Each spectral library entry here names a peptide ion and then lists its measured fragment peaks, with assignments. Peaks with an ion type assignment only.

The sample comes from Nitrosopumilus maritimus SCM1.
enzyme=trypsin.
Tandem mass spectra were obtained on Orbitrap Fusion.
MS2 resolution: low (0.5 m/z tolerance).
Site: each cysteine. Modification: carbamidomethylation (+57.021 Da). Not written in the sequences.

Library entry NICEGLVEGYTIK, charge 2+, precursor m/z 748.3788
1269.7(482) <y11 iso1>;
1268.7(739) <y11>;
1251.7(55) <y11-NH3>;
1250.6(37) <y11-H2O>;
1109.7(171) <y10 iso1>;
1108.7(349) <y10>;
1090.6(69) <y10-H2O>;
980.6(282) <y9 iso1>;
979.6(499) <y9>;
961.6(33) <y9-H2O>;
923.6(52) <y8 iso1>;
922.6(106) <y8>;
810.5(133) <y7 iso1>;
809.5(342) <y7>;
711.5(104) <y6 iso1>;
710.4(347) <y6>;
692.5(39) <y6-H2O>;
687.3(34) <b6>;
634.8(87) <y11++>;
582.4(34) <y5 iso1>;
581.4(227) <y5>;
574.3(38) <b5>;
546.3(41) <a5>;
524.3(49) <y4>;
517.2(43) <b4>;
389.2(30) <b3 iso1>;
388.2(152) <b3>;
371.2(33) <b3-NH3>;
361.3(120) <y3>;
260.2(49) <y2>;
228.2(255) <b2>;
200.1(1000) <a2>;
147.1(81) <y1>;
129.1(45) <y1-H2O>
Confidence: 99%